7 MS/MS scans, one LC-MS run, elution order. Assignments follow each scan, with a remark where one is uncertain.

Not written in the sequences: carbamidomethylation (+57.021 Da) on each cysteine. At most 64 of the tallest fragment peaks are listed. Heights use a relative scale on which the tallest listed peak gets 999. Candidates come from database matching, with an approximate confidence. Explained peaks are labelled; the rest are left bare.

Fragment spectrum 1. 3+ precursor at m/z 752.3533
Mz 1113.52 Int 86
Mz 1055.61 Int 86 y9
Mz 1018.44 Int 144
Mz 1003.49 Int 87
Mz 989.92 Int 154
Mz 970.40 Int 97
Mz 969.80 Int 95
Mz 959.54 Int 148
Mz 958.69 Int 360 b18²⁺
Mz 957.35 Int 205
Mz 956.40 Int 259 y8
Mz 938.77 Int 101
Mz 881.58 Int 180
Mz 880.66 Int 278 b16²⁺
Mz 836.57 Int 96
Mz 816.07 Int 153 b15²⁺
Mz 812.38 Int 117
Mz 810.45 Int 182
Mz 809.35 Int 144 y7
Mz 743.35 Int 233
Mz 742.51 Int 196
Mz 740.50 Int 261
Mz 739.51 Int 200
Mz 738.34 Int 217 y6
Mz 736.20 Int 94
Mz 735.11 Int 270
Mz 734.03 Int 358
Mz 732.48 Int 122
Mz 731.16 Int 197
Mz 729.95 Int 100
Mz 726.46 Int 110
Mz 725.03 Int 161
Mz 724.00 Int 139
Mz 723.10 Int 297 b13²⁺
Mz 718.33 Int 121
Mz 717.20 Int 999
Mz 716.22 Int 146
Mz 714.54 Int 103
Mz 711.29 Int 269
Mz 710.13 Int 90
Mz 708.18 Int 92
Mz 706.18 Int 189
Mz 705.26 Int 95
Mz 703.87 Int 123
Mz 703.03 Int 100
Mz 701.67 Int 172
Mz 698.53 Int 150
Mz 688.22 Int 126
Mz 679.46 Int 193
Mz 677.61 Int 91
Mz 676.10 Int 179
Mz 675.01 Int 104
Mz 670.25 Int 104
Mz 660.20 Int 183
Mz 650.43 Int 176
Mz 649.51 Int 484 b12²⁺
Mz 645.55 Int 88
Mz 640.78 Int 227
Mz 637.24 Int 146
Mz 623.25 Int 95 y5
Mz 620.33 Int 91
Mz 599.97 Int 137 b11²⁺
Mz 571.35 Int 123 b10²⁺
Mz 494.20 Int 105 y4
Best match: EGHPVCYNALGVFADEGVYR via the M+2 peak - 99%
Explained intensity: 24%; Bonds covered: 8 of 19

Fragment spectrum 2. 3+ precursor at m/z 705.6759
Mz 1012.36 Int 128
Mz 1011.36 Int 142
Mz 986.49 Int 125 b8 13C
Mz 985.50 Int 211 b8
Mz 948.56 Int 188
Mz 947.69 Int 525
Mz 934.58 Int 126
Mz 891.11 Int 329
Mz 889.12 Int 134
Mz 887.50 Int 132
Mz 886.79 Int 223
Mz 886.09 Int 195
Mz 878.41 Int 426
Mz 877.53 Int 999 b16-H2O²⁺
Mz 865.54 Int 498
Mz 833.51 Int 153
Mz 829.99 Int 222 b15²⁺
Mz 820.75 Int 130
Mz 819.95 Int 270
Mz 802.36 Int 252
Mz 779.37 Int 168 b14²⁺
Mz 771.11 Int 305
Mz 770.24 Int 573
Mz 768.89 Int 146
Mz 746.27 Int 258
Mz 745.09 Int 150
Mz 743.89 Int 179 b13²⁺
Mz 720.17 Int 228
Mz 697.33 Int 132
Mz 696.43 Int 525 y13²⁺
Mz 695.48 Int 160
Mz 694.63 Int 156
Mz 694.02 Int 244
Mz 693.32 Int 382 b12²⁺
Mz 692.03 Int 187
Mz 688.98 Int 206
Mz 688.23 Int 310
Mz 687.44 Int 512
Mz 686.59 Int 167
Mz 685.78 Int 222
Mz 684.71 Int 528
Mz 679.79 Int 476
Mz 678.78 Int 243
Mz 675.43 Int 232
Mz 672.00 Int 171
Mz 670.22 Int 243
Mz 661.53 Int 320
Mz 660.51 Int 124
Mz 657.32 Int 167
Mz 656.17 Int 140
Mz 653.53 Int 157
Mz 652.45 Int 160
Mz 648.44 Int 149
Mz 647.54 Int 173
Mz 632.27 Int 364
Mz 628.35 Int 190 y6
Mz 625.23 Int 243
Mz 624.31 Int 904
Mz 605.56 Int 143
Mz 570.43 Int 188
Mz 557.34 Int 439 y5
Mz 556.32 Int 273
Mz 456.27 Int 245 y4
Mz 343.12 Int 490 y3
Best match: AMLDEYYVGDIDTATIPAR via the M+1 peak - 90%
Explained intensity: 24%; Bonds covered: 7 of 18

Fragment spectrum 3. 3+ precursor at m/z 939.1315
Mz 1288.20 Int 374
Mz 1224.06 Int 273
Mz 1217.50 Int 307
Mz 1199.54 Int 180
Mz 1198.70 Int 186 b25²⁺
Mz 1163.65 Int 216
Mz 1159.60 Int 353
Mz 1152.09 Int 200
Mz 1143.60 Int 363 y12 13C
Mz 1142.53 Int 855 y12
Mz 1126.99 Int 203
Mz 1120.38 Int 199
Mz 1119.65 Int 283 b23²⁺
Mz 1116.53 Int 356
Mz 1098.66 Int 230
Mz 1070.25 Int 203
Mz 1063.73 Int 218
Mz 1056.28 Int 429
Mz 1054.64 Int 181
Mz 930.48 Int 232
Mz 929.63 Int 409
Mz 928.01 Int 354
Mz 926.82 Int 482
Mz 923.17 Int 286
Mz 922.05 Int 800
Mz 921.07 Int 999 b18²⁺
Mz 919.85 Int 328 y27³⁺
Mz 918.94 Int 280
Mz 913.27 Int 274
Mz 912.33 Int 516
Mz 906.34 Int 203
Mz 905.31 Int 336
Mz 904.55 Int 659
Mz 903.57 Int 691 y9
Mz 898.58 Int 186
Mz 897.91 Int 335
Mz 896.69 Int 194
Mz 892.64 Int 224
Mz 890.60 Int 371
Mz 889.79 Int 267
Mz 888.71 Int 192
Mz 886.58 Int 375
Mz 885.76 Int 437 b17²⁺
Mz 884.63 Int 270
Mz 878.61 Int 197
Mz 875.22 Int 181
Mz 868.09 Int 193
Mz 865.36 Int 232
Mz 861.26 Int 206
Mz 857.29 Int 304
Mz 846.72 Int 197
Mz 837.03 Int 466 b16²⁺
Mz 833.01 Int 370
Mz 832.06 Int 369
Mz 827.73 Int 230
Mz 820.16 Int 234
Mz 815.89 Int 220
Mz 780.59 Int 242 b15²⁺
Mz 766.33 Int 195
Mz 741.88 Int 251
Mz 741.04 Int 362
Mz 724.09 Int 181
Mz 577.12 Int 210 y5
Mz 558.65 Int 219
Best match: GGEKENLDLSDLNSSLPAAAAALSAEDR via the M+1 peak - 75%

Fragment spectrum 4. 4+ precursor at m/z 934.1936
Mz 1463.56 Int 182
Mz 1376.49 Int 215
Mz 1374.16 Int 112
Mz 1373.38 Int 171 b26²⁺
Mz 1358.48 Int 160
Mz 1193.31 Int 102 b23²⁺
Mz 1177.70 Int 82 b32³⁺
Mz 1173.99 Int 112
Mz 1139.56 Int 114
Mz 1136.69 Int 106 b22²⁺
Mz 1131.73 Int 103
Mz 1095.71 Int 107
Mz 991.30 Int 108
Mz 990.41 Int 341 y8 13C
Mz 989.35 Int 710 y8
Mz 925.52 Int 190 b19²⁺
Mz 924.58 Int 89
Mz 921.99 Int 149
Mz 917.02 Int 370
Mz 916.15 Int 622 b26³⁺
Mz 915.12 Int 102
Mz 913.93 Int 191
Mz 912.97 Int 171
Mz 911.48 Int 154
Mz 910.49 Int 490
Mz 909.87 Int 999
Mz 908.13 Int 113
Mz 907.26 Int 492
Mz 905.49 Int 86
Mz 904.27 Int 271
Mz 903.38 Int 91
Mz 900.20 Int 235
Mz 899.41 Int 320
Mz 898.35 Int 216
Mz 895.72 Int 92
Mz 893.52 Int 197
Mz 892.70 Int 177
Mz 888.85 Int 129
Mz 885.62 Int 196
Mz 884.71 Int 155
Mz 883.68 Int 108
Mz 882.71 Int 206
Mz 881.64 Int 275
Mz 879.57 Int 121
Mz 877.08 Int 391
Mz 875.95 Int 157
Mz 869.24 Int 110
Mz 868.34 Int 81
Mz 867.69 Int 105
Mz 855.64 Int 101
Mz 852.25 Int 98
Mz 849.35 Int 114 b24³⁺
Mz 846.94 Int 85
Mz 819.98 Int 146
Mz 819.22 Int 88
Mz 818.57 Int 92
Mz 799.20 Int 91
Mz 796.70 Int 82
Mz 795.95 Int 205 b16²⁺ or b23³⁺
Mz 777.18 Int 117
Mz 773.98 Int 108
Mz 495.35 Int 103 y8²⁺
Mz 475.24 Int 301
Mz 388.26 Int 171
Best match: HTKPGILSMANAGPNTN[+0.9840]GSQFFICTVPCNWLDGK - 60%

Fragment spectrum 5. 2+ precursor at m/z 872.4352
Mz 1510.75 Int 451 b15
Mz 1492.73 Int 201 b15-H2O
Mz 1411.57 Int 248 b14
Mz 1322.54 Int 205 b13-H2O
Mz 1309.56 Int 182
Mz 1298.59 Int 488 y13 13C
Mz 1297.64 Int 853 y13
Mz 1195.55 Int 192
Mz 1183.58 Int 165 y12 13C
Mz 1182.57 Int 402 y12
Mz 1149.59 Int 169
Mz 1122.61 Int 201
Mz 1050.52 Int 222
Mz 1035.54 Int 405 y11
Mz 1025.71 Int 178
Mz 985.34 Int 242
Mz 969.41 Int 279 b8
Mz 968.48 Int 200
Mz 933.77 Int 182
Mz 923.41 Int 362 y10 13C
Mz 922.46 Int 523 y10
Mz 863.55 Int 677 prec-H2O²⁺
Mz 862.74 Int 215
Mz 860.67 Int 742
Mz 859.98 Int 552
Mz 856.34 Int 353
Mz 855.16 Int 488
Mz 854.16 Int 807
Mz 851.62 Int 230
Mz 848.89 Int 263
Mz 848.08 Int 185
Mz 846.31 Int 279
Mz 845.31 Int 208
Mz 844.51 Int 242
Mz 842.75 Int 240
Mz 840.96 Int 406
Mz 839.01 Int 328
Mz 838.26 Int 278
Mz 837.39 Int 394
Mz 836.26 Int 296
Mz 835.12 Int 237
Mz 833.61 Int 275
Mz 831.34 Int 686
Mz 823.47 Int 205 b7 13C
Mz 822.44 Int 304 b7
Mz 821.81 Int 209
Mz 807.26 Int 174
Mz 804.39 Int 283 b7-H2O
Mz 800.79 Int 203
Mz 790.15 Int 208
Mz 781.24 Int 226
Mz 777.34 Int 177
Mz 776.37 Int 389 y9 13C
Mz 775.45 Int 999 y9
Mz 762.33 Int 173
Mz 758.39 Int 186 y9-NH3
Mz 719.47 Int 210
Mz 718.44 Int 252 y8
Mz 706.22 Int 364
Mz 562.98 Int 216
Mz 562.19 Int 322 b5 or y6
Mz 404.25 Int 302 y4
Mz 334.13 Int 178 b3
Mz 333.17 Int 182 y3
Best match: N[+0.9840]FAIDFLM[+15.9949]GGVSAAVSK - 50%; N[+0.9840]FALDFLM[+15.9949]GGVSAAVSK - 50%
Mass alone cannot separate the I and L versions.

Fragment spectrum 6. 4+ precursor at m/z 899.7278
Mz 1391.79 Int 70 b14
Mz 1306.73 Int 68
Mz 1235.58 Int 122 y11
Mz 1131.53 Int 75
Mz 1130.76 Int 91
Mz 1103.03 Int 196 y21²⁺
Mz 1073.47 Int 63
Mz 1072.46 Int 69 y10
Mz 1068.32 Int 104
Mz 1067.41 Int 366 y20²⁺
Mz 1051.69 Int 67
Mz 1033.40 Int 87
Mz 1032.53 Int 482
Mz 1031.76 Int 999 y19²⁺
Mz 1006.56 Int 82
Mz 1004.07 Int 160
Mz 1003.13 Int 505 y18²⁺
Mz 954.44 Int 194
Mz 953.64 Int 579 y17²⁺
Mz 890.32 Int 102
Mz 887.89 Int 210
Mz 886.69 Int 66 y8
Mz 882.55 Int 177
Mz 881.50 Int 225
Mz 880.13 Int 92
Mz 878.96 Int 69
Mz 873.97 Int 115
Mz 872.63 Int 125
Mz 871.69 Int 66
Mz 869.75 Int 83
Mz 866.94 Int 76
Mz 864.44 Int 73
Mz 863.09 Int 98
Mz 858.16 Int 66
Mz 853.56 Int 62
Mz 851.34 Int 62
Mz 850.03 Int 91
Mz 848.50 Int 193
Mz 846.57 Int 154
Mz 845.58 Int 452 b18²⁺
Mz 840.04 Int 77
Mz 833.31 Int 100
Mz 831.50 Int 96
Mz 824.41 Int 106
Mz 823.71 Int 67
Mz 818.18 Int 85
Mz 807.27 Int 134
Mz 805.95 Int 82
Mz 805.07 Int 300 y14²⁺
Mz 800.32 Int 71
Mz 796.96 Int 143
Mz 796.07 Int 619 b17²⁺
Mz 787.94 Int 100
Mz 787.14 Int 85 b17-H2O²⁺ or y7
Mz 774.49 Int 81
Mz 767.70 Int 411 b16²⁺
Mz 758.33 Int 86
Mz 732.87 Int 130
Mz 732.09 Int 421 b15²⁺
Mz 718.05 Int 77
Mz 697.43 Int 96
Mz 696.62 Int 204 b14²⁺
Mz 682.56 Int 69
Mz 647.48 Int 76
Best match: AVLLADMAHISGLVAAGVIPSPFEYADVVTTTTHK via the M+1 peak - 90%
Explained intensity: 51%; Bonds covered: 9 of 34

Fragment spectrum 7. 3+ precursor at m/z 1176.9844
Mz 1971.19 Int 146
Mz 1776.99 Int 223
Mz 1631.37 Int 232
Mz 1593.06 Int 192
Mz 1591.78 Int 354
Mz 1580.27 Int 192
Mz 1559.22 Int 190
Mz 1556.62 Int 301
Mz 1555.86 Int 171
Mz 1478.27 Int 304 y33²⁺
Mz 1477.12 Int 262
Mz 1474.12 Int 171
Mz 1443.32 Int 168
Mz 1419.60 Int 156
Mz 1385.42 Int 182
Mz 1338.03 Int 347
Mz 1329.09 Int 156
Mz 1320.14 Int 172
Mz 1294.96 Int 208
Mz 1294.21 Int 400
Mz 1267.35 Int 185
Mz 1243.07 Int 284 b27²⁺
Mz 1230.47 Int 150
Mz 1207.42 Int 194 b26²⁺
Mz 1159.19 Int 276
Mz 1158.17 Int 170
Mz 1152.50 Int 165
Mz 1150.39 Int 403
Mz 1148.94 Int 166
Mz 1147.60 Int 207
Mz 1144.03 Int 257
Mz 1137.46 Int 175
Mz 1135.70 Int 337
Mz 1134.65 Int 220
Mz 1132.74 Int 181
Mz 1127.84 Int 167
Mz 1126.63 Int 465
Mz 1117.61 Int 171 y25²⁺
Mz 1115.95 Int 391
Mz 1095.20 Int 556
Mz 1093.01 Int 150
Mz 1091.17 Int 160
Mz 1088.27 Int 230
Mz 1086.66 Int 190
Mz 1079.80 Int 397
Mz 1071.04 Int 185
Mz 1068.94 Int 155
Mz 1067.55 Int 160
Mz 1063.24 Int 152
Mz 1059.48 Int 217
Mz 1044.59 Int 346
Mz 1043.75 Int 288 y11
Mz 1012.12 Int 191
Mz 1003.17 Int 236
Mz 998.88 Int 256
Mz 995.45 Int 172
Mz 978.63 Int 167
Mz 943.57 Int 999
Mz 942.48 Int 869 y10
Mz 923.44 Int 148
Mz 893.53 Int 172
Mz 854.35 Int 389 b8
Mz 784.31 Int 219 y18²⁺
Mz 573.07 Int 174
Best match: DAILCPAIPSAALALLLAGEPAAAAAATPPPAAPAPPK via the M+2 peak - 55%

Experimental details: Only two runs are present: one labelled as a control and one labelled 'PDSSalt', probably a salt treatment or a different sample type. The proteins were cleaved with trypsin. The data were collected using CID fragmentation. Low-resolution MS/MS; allow 0.5 m/z on fragment masses.